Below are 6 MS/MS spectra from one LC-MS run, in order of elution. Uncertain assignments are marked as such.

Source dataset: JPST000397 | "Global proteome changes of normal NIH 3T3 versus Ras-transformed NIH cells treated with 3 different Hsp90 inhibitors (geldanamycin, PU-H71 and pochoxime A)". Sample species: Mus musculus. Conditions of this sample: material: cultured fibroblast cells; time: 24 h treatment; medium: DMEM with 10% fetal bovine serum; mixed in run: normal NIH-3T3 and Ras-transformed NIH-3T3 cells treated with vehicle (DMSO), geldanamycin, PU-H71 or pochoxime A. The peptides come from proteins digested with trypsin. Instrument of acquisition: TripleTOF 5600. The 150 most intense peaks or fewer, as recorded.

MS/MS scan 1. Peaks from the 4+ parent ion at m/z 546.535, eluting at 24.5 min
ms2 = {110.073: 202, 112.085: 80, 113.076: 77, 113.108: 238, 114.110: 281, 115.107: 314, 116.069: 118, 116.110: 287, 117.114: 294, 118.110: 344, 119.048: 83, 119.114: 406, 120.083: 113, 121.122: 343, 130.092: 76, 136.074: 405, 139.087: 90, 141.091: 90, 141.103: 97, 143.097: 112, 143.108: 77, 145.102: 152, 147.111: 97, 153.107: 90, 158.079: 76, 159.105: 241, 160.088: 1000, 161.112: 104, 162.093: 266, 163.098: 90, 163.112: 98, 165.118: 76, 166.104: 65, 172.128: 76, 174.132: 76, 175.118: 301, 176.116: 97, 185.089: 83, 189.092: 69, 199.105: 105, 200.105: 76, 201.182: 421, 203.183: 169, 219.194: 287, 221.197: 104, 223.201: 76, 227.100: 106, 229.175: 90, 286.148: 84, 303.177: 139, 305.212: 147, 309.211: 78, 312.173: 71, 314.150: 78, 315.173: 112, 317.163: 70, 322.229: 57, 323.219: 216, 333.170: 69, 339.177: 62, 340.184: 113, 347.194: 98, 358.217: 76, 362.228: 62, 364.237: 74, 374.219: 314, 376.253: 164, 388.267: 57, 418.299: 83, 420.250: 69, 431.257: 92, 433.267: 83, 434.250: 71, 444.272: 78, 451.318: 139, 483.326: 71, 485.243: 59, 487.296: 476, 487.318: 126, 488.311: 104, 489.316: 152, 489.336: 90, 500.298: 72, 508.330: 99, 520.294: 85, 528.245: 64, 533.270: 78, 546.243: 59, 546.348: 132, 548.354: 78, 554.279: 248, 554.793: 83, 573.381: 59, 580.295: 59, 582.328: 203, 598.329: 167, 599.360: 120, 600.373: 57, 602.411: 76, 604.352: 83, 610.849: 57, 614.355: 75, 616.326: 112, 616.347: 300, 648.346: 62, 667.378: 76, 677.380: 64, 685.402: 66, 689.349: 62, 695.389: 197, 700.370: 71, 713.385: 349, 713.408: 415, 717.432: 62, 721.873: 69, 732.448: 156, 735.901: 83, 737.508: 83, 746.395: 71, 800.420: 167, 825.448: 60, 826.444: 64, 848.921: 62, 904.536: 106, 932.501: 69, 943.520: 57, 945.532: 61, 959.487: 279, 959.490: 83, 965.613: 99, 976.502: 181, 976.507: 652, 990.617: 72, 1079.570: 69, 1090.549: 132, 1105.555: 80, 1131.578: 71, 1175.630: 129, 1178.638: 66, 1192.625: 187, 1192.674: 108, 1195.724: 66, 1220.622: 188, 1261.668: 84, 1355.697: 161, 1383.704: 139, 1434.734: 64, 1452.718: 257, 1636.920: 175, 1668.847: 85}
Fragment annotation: 175.12 (y1 +R); 303.18 (y2 +Q); 374.22 (y3 +A); 487.30 (y4 +L); 616.35 (y5 +E); 713.39 (y6 +P); 800.42 (y7 +S); 309.21 (b2++ +[+304.2054]-RR); 732.45 (b3 +D); 976.51 (b5 +ED); 554.28 (b6++ +M); 1220.62 (b7 +L); 1383.70 (b8 +Y); 848.92 (b11++ +SPE); 286.15 (y2-NH3); 598.33 (y5-H2O); 695.39 (y6-H2O); 358.22 (b3-NH3++); 959.49 (b5-NH3); 1452.72 (b9-H2O); 1355.70 (a8); 340.18 (internal PEL); 112.09 (imm R-NH3); 136.07 (imm Y); 305.21 (tag ion); 113.11 (reporter ion); 114.11 (reporter ion); 115.11 (reporter ion); 116.11 (reporter ion); 117.11 (reporter ion); 118.11 (reporter ion); 119.11 (reporter ion); 121.12 (reporter ion)
Top candidate: [+304.2054]-RRDEDMLYSPELAQR
Confidence in the match: 99%
PTMs: an iTRAQ 8-plex tag on the N-terminus
Bond coverage: 12 of 14

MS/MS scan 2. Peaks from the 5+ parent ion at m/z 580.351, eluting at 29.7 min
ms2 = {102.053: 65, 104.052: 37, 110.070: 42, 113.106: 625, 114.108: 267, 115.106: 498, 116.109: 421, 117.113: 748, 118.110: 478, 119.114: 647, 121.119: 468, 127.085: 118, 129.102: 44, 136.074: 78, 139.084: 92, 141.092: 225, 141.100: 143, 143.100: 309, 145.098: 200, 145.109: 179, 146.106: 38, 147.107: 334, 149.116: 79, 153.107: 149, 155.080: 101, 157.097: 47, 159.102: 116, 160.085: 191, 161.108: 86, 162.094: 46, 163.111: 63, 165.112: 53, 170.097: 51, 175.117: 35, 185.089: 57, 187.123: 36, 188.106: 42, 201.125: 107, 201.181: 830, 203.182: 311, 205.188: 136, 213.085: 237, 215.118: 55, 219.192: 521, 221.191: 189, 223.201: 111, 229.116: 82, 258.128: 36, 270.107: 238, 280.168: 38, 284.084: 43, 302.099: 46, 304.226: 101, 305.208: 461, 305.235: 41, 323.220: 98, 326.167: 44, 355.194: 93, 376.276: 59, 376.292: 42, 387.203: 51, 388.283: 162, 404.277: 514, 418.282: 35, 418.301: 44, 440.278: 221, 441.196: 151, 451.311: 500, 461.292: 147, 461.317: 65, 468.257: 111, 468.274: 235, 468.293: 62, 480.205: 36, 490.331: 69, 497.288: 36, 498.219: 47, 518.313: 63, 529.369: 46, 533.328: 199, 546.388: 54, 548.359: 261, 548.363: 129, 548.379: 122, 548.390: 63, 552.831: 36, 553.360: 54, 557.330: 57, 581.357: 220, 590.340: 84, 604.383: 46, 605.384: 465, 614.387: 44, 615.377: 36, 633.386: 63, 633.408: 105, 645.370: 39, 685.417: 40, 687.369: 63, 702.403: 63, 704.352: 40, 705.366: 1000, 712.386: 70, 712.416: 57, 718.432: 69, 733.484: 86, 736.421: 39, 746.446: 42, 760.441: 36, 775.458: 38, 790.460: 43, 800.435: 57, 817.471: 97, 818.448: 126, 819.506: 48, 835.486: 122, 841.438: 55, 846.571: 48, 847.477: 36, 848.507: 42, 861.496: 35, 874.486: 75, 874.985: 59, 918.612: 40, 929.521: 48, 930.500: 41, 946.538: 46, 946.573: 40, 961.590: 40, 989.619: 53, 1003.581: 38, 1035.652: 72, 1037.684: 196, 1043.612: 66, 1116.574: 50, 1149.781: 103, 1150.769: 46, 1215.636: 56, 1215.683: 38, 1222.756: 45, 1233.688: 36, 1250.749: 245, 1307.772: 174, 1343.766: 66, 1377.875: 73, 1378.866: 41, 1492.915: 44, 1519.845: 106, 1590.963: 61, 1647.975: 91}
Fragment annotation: 451.31 (y1 +K[+304.2054]); 548.36 (y2 +P); 605.38 (y3 +G); 1037.68 (y4 +K[+304.2054]); 1150.77 (y5 +I); 633.41 (y6++ +D); 1590.96 (y9 +PDI); 1647.98 (y10 +G); 404.28 (b1 +[+304.2054]-V); 533.33 (b2 +E); 590.34 (b3 +G); 705.37 (b4 +D); 818.45 (b5 +L); 1250.75 (b6 +K[+304.2054]); 1307.77 (b7 +G); 1519.85 (b9 +PD); 874.49 (b11++ +ID); 800.44 (b5-H2O); 1215.68 (b15-NH3++); 790.46 (a5); 1222.76 (a6); 270.11 (internal GPD); 326.17 (internal PDI); 441.20 (internal PDID); 702.40 (internal K[+304.2054]GPD); 718.43 (internal GDLK[+304.2054]); 102.05 (imm E); 305.21 (tag ion); 113.11 (reporter ion); 114.11 (reporter ion); 115.11 (reporter ion); 116.11 (reporter ion); 117.11 (reporter ion); 118.11 (reporter ion); 119.11 (reporter ion); 121.12 (reporter ion); 874.99 (b11++ 13C)
Top candidate: [+304.2054]-VEGDLK[+304.2054]GPDIDIK[+304.2054]GPK[+304.2054]
Confidence in the match: 75%
Alternatives: [+304.2054]-VEGDIK[+304.2054]GPEVDIK[+304.2054]GPK[+304.2054], 25%
The evidence is split between these peptides.

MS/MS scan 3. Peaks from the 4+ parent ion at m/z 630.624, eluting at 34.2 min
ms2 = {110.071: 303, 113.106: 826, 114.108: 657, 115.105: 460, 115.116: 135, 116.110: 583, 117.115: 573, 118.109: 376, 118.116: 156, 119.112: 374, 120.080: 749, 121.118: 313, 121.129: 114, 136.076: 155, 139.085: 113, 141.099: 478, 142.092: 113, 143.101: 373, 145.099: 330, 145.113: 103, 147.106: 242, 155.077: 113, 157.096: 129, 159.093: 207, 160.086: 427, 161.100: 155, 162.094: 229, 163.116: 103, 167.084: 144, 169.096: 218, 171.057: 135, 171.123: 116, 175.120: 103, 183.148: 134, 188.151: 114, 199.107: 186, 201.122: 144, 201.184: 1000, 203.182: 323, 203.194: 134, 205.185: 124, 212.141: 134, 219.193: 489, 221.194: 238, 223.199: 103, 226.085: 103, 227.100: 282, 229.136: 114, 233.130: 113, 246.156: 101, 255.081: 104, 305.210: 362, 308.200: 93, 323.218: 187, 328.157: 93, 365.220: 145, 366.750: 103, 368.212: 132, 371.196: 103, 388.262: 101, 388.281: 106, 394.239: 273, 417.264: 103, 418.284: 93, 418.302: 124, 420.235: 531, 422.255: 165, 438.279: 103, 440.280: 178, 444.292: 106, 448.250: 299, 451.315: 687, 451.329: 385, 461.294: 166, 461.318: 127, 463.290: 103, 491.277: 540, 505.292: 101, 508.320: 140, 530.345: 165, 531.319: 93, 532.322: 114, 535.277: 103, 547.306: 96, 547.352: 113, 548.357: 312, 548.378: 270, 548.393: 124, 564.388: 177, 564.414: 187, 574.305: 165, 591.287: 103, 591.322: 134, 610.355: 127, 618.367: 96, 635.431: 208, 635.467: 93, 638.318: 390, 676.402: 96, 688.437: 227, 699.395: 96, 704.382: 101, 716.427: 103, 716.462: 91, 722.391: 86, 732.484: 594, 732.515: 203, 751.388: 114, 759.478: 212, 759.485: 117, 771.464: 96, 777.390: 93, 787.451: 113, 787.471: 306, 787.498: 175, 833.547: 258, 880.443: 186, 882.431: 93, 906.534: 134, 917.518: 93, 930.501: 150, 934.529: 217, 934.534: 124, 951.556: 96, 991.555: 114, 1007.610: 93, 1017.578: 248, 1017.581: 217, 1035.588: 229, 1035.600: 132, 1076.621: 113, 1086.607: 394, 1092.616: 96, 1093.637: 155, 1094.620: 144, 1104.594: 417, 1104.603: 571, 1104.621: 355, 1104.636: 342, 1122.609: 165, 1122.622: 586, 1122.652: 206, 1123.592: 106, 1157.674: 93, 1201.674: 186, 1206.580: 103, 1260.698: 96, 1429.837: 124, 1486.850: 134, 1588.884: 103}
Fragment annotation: 451.32 (y1 +K[+304.2054]); 635.43 (y3 +AL); 732.48 (y4 +P); 366.75 (y4++); 833.55 (y5 +T); 461.32 (b1 +[+304.2054]-R); 716.43 (b4 +SPA); 787.47 (b5 +A); 394.24 (b5++); 934.53 (b6 +F); 1035.59 (b7 +T); 1122.62 (b8 +S); 1429.84 (b11 +PPI); 1486.85 (b12 +G); 508.32 (y7-H2O++); 530.35 (b2-H2O); 531.32 (b2-NH3); 699.40 (b4-NH3); 917.52 (b6-NH3); 1017.58 (b7-H2O); 1104.60 (b8-H2O); 1201.67 (b9-H2O); 934.53 (b16-NH3++); 688.44 (a4); 759.48 (a5); 1094.62 (a8); 365.22 (internal PPIG); 305.21 (tag ion); 113.11 (reporter ion); 114.11 (reporter ion); 115.11 (reporter ion); 115.12 (reporter ion); 116.11 (reporter ion); 117.12 (reporter ion); 118.11 (reporter ion); 118.12 (reporter ion); 119.11 (reporter ion); 121.12 (reporter ion)
Top candidate: [+304.2054]-RSPAAFTSPPIGTVTPALK[+304.2054]
Confidence in the match: 99%
PTMs: an iTRAQ 8-plex tag on the N-terminus and an iTRAQ 8-plex tag on K19
Bond coverage: 12 of 18

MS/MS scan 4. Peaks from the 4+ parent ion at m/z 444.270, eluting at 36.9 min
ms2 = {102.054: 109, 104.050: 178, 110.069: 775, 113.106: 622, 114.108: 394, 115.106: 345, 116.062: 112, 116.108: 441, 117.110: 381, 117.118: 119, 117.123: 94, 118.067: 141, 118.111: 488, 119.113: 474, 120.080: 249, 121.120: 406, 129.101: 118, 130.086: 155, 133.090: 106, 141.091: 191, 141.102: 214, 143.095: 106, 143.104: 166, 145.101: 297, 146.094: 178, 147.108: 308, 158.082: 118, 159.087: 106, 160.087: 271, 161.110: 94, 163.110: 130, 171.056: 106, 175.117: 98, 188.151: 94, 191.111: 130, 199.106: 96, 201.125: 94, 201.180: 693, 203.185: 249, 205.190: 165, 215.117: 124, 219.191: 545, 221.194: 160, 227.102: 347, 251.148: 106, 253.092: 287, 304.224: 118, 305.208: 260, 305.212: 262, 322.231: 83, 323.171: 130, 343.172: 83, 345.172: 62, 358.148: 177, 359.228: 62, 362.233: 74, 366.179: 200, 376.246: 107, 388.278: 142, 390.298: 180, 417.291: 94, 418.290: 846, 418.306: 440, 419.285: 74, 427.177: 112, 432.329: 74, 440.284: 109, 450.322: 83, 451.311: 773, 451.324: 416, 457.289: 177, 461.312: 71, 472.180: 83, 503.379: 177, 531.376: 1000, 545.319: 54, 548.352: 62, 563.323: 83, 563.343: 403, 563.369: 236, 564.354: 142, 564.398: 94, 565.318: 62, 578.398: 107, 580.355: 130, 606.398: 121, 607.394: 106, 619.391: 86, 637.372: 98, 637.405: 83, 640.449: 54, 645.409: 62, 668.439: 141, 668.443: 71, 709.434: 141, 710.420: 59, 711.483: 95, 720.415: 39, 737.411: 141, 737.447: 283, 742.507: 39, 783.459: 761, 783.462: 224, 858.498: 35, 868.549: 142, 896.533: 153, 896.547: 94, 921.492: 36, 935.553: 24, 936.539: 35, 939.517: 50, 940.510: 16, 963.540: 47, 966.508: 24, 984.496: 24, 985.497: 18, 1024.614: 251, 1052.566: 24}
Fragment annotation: 451.32 (y1 +K[+304.2054]); 580.36 (y2 +E); 637.37 (y3 +G); 418.29 (b1 +[+304.2054]-L); 531.38 (b2 +L); 668.44 (b3 +H); 783.46 (b4 +D); 896.55 (b5 +L); 1024.61 (b6 +Q); 563.34 (y2-NH3); 545.32 (y7-NH3++); 390.30 (a1); 503.38 (a2); 640.45 (a3); 868.55 (a5); 102.05 (imm E); 110.07 (imm H); 305.21 (tag ion); 113.11 (reporter ion); 114.11 (reporter ion); 115.11 (reporter ion); 116.11 (reporter ion); 117.11 (reporter ion); 117.12 (reporter ion); 117.12 (reporter ion); 118.11 (reporter ion); 119.11 (reporter ion); 121.12 (reporter ion)
Top candidate: [+304.2054]-LLHDLQIGEK[+304.2054]
Confidence in the match: 99%
PTMs: an iTRAQ 8-plex tag on the N-terminus and an iTRAQ 8-plex tag on K10
Bond coverage: 9 of 9

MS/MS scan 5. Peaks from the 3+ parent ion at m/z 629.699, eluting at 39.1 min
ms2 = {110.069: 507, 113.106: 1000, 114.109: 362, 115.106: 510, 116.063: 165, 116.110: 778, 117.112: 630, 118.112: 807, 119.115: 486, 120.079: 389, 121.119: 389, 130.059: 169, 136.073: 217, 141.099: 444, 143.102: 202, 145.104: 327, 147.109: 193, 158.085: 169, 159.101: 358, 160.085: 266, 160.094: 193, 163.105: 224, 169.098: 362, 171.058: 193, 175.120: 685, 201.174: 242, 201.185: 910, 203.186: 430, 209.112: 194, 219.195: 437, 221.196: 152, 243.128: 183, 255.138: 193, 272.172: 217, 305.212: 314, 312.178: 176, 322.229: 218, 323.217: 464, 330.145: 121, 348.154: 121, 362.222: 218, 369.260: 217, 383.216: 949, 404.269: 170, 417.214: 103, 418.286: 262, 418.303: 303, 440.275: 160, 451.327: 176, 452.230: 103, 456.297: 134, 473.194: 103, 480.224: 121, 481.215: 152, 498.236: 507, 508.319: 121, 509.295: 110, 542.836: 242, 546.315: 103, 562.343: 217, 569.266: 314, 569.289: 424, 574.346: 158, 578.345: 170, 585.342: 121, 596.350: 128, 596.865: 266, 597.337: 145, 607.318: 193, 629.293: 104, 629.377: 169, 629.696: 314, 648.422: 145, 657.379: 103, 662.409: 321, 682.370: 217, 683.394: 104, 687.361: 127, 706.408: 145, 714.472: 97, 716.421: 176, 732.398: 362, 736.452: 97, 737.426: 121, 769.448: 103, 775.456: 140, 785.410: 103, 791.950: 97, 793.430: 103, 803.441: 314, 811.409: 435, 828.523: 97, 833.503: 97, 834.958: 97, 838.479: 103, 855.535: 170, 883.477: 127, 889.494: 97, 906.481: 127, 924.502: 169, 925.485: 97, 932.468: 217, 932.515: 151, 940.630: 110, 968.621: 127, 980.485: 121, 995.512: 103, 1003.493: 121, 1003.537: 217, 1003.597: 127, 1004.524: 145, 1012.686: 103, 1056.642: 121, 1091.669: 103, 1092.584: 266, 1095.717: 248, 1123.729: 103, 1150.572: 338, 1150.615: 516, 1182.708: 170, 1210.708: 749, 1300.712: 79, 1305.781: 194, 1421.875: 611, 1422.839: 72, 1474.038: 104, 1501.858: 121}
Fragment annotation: 175.12 (y1 +R); 272.17 (y2 +P); 456.30 (y4 +AI); 585.34 (y5 +E); 732.40 (y6 +F); 803.44 (y7 +A); 932.47 (y8 +E); 1003.54 (y9 +A); 1150.57 (y10 +F); 369.26 (b1++ +[+304.2054]-K[+304.2054]); 542.84 (b4++ +FAE); 578.35 (b5++ +A); 716.42 (b7++ +FE); 305.21 (tag ion); 113.11 (reporter ion); 114.11 (reporter ion); 115.11 (reporter ion); 116.11 (reporter ion); 117.11 (reporter ion); 118.11 (reporter ion); 119.12 (reporter ion); 121.12 (reporter ion)
Top candidate: [+304.2054]-K[+304.2054]FAEAFEAIPR
Confidence in the match: 90%
PTMs: an iTRAQ 8-plex tag on the N-terminus and an iTRAQ 8-plex tag on K1
Bond coverage: 9 of 10

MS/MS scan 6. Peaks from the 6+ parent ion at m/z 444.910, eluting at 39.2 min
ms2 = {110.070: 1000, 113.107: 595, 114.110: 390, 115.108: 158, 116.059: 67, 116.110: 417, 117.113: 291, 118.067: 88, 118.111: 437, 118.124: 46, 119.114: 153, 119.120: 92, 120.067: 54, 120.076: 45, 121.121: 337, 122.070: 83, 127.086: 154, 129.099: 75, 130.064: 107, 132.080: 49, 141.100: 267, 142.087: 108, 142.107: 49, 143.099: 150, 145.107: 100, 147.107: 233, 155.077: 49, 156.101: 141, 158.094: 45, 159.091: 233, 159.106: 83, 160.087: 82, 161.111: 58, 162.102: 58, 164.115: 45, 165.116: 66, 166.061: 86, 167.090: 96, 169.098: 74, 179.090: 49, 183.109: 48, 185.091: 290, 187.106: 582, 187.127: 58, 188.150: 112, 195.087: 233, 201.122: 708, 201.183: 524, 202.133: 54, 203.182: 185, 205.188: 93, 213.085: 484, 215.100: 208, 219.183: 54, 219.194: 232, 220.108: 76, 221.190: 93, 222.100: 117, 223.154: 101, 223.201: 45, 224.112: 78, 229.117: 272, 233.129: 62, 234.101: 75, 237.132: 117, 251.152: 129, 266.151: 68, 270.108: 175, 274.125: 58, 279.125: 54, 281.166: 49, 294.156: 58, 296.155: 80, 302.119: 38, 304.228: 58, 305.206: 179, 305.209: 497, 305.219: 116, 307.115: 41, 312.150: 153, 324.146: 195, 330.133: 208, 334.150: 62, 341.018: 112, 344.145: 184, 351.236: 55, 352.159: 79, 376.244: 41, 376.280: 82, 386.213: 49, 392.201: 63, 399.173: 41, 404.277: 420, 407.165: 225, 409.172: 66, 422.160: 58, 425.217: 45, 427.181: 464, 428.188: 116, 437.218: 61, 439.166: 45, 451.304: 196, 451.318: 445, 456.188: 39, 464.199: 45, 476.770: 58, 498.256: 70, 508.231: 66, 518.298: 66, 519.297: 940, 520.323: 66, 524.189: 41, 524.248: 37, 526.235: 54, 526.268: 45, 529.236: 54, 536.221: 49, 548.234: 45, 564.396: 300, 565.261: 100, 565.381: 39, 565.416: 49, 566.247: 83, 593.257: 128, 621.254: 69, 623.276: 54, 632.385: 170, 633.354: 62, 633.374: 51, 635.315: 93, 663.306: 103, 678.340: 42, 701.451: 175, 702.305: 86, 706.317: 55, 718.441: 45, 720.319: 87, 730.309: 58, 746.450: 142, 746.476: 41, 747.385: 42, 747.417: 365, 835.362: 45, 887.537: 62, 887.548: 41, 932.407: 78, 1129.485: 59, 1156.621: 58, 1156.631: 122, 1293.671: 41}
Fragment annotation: 451.32 (y1 +K[+304.2054]); 564.40 (y2 +L); 701.45 (y3 +H); 351.24 (y3++); 887.54 (y4 +W); 1156.63 (y7 +GPD); 386.21 (y7+++); 1293.67 (y8 +H); 678.34 (y15+++); 404.28 (b1 +[+304.2054]-V); 519.30 (b2 +D); 632.39 (b3 +I); 747.42 (b4 +D); 376.28 (a1); 270.11 (internal GPD); 294.16 (internal VHG); 312.15 (internal DVP); 352.16 (internal DVH); 407.17 (internal HGPD); 427.18 (internal DVPD); 439.17 (internal DWH); 536.22 (internal PDWH); 663.31 (internal PDVDVH); 110.07 (imm H); 159.09 (imm W); 305.21 (tag ion); 113.11 (reporter ion); 114.11 (reporter ion); 115.11 (reporter ion); 116.11 (reporter ion); 117.11 (reporter ion); 118.11 (reporter ion); 119.11 (reporter ion); 119.12 (reporter ion); 121.12 (reporter ion); 428.19 (internal DVPD 13C)
Top candidate: [+304.2054]-VDIDVPDVDVHGPDWHLK[+304.2054]
Confidence in the match: 90%
PTMs: an iTRAQ 8-plex tag on the N-terminus and an iTRAQ 8-plex tag on K18
Bond coverage: 10 of 17